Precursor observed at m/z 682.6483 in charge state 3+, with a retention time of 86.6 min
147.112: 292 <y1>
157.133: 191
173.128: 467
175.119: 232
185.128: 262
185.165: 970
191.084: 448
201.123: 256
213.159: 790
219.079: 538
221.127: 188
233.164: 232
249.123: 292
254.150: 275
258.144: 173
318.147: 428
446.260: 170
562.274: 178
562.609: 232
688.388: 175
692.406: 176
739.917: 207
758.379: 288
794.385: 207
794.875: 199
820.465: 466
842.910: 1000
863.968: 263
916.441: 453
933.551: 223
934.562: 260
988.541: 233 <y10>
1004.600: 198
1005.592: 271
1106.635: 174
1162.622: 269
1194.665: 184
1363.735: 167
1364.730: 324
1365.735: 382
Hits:
  C(+57.02)FSC(+57.02)DQFIEGEVVSALGK	0.60
Measured neutral mass: 2044.923 Da

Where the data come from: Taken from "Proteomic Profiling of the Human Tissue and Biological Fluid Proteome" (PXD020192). The biological source of the sample is Homo sapiens. Proteins were subjected to digestion with trypsin. The measurements used Q Exactive HF as the mass spectrometer and HCD for fragmentation.